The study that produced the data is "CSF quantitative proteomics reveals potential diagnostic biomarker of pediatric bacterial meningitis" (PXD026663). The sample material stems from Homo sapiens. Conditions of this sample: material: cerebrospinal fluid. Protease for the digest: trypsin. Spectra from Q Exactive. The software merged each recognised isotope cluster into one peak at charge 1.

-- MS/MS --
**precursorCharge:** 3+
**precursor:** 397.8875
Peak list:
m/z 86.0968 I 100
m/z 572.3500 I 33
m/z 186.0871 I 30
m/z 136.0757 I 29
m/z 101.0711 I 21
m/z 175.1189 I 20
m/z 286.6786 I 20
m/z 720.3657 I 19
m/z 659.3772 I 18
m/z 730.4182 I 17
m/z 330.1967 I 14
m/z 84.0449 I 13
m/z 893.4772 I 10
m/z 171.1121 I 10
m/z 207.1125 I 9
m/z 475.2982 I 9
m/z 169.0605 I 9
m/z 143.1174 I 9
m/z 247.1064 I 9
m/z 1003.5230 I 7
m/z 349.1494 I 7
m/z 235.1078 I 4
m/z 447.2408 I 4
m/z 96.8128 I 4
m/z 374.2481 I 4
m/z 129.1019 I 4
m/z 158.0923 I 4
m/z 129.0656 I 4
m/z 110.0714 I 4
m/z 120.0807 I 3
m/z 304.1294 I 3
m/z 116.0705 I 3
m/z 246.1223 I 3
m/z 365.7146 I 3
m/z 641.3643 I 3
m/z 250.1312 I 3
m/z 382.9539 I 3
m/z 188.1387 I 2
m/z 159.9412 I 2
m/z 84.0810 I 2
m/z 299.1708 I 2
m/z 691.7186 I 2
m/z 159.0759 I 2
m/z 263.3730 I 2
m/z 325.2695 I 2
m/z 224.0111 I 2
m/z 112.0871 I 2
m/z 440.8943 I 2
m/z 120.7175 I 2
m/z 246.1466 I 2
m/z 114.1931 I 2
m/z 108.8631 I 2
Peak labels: 84.0449: imm(Q-NH3) | 84.0810: imm(K-NH3) | 86.0968: imm(L/I) | 101.0711: imm(Q) | 112.0871: imm(R-NH3) | 136.0757: imm(Y) | 143.1174: a2 | 158.0923: y1-NH3 | 159.0759: AS internal | 171.1121: b2 | 175.1189: y1 | 186.0871: GQ internal | 207.1125: YA-CO internal | 235.1078: YA internal | 286.6786: y5(2+) | 299.1708: b3 | 330.1967: y6(2+) | 349.1494: GQY internal | 365.7146: y7(2+) | 374.2481: y3 | 447.2408: y8(2+) | 475.2982: y4 | 572.3500: y5 | 641.3643: y6-H2O | 659.3772: y6 | 730.4182: y7 | 893.4772: y8 | 1003.5230: y9-H2O
Peptide: LGQYASPTAKR
Assignment confidence: secure, 99%
Modified residues: none; Explained intensity: 82%; Bond coverage: 8 of 10; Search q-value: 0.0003; Residues whose order the peaks leave open: L1-G2, A9-K10